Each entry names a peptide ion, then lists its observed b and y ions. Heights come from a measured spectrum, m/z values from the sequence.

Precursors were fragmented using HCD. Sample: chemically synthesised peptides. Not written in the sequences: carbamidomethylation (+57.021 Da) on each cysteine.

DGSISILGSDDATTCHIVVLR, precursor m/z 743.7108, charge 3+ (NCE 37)
[173.056, 228] = b2, [175.119, 799] = y1, [260.088, 500] = b3, [288.203, 357] = y2, [373.172, 114] = b4
[387.271, 300] = y3, [460.204, 71] = b5, [486.340, 414] = y4, [549.808, 114] = y9^2, [599.424, 285] = y5
[700.354, 86] = y12^2, [736.483, 371] = y6, [743.393, 999] = b8, [743.870, 200] = y13^2, [772.380, 228] = y14^2
[828.922, 171] = y15^2, [896.513, 342] = y7, [997.561, 528] = y8, [1098.609, 485] = y9, [1169.646, 185] = y10
[1284.673, 114] = y11, [1399.700, 86] = y12, [1543.753, 128] = y14

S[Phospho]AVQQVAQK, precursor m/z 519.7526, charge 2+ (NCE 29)
[147.113, 140] = y1, [239.043, 30] = b2, [275.171, 70] = y2, [338.111, 160] = b3, [346.208, 210] = y3
[351.201, 60] = y6^2, [400.735, 120] = y7^2, [445.277, 140] = y4, [573.336, 240] = y5, [594.228, 10] = b5
[701.394, 999] = y6, [800.462, 120] = y7, [871.500, 40] = y8

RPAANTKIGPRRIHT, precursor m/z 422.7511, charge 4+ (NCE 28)
[120.066, 40] = y1, [254.161, 70] = b2, [255.643, 20] = b5^2, [257.124, 20] = y2, [306.167, 20] = b6^2
[325.198, 290] = b3, [359.893, 30] = y9^3, [370.208, 10] = y3, [388.232, 20] = b11^3, [390.235, 10] = y6^2
[393.575, 110] = y10^3, [396.235, 280] = b4, [418.746, 999] = y7^2, [426.756, 20] = b8^2, [431.590, 50] = y11^3
[440.265, 40] = b12^3, [455.267, 20] = b9^2, [475.288, 929] = y8^2, [477.960, 20] = b13^3, [478.948, 20] = y13^3
[510.278, 220] = b5, [511.299, 160] = y14^3, [523.646, 100] = b14^3, [539.336, 340] = y9^2, [589.859, 260] = y10^2
[611.326, 90] = b6, [646.881, 110] = y11^2, [682.411, 30] = y5, [717.918, 30] = y13^2, [766.444, 40] = y14^2

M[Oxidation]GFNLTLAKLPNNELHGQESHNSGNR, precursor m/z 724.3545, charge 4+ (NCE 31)
[175.119, 70] = y1, [205.064, 200] = b2, [346.183, 20] = y3, [352.133, 230] = b3, [386.178, 30] = y7^2
[433.215, 70] = y4, [450.700, 20] = y8^2, [466.175, 60] = b4, [543.240, 90] = y10^2, [547.258, 130] = y5
[579.260, 70] = b5, [597.270, 190] = y16^3, [611.769, 190] = y11^2, [634.965, 60] = y17^3, [668.311, 90] = y12^2
[677.663, 70] = y18^3, [680.307, 40] = b6, [684.317, 60] = y6, [701.342, 110] = y19^3, [732.832, 20] = y13^2
[739.037, 60] = y20^3, [771.349, 90] = y7, [772.719, 180] = y21^3, [780.398, 20] = b14^2, [783.387, 30] = b21^3
[789.854, 70] = y14^2, [793.391, 20] = b7, [810.414, 90] = y22^3, [821.401, 20] = b22^3, [846.875, 80] = y15^2
[848.428, 150] = y23^3, [864.428, 50] = b8, [895.402, 999] = y16^2, [897.451, 40] = y24^3, [900.392, 80] = y8
[905.469, 30] = b16^2, [916.458, 80] = y25^3, [951.944, 240] = y17^2, [1015.991, 100] = y18^2, [1028.450, 40] = y9
[1051.510, 110] = y19^2, [1085.472, 190] = y10, [1108.052, 30] = y20^2, [1158.576, 50] = y21^2, [1222.531, 90] = y11
[1335.615, 30] = y12

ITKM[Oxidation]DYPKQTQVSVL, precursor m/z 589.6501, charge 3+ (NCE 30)
[132.102, 999] = y1, [215.139, 999] = b2, [231.170, 448] = y2, [318.202, 69] = y3, [343.234, 69] = b3
[384.683, 103] = b6^2, [561.287, 207] = b9^2, [605.296, 241] = b5, [611.810, 207] = b10^2, [675.840, 861] = b11^2
[725.374, 379] = b12^2, [768.360, 482] = b6, [768.890, 379] = b13^2, [818.424, 241] = b14^2

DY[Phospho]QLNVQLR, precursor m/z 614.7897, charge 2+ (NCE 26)
[175.119, 170] = y1, [288.203, 240] = y2, [359.064, 480] = b2, [416.262, 639] = y3, [435.761, 50] = y7^2
[487.122, 819] = b3, [515.330, 420] = y4, [557.276, 10] = y8^2, [600.207, 220] = b4, [629.373, 999] = y5
[714.249, 100] = b5, [742.457, 659] = y6, [813.318, 190] = b6, [870.516, 440] = y7, [941.376, 20] = b7
[1054.460, 20] = b8

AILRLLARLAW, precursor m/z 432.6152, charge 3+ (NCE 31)
[185.128, 50] = b2, [205.097, 40] = y1, [227.660, 10] = b4^2, [276.134, 20] = y2, [454.314, 70] = b4
[499.817, 70] = y8^2, [510.856, 20] = b9^2, [546.374, 50] = b10^2, [556.359, 999] = y9^2, [567.398, 40] = b5
[612.901, 210] = y10^2, [616.357, 80] = y5, [842.525, 40] = y7

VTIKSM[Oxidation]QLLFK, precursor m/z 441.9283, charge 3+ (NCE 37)
[147.113, 819] = y1, [201.123, 290] = b2, [294.181, 999] = y2, [407.265, 360] = y3, [442.302, 10] = b4
[505.789, 310] = y8^2, [520.349, 210] = y4, [529.334, 10] = b5, [562.331, 50] = y9^2, [612.855, 40] = y10^2
[648.408, 120] = y5, [676.370, 20] = b6, [795.443, 70] = y6, [804.428, 30] = b7, [882.475, 370] = y7
[1010.570, 160] = y8

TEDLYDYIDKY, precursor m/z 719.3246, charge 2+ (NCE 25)
[182.081, 270] = y1, [231.098, 629] = b2, [310.176, 130] = y2, [346.124, 659] = b3, [425.203, 210] = y3
[459.209, 220] = b4, [538.287, 100] = y4, [604.280, 50] = y9^2, [701.350, 230] = y5, [737.299, 80] = b6
[816.377, 380] = y6, [900.362, 100] = b7, [979.441, 729] = y7, [1013.446, 60] = b8, [1092.525, 250] = y8
[1128.473, 50] = b9, [1207.552, 999] = y9, [1336.594, 60] = y10

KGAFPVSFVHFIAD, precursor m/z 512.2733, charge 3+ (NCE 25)
[134.045, 629] = y1, [205.082, 380] = y2, [251.145, 130] = b5^2, [300.679, 40] = b6^2, [344.195, 60] = b7^2
[404.229, 390] = b4, [424.719, 20] = y7^2, [468.235, 20] = y8^2, [501.282, 230] = b5, [535.793, 330] = b10^2
[600.350, 170] = b6, [602.293, 30] = y5, [609.327, 779] = b11^2, [665.869, 839] = b12^2, [687.382, 100] = b7
[701.388, 999] = b13^2, [834.451, 20] = b8, [848.430, 50] = y7, [933.519, 30] = b9, [935.462, 210] = y8

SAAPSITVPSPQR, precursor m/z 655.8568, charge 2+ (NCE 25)
[159.076, 80] = b2, [230.114, 80] = b3, [327.166, 20] = b4, [400.230, 20] = y3, [414.198, 20] = b5
[527.282, 70] = b6, [541.304, 999] = y10^2, [576.822, 260] = y11^2, [584.315, 669] = y5, [628.330, 40] = b7
[683.383, 130] = y6, [727.398, 60] = b8, [784.431, 360] = y7, [897.515, 70] = y8, [984.547, 70] = y9
[1081.600, 210] = y10